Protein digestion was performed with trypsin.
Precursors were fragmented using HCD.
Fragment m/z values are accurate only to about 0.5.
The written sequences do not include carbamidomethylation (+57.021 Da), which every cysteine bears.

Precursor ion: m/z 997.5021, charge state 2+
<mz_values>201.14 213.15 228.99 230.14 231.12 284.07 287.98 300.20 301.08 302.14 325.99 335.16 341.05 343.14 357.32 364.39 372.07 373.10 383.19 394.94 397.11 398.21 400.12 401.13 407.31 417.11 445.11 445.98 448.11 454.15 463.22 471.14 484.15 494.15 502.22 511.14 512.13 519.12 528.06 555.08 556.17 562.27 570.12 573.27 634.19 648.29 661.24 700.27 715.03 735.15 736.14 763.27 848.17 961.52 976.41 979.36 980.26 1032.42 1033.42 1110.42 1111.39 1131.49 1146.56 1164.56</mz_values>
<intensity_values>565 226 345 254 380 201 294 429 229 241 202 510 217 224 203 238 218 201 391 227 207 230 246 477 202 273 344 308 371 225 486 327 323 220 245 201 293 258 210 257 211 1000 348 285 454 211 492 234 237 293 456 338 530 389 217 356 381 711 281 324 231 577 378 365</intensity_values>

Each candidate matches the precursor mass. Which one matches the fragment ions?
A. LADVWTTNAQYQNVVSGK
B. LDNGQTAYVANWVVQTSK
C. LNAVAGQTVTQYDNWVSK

B, namely LDNGQTAYVANWVVQTSK. Match counts for b and y ions: 3 for A, 13 for B and 5 for C.

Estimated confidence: 99%
Labelled peaks: 201.14 [a2], 228.99 [b2], 325.99 [b3-NH3], 335.16 [y3], 343.14 [b3], 372.07 [a4], 400.12 [b4], 463.22 [y4], 511.14 [b5-NH3], 528.06 [b5], 562.27 [y5], 661.24 [y6], 700.27 [b7], 961.52 [y8], 1032.42 [y9], 1033.42 [b10], 1131.49 [y10]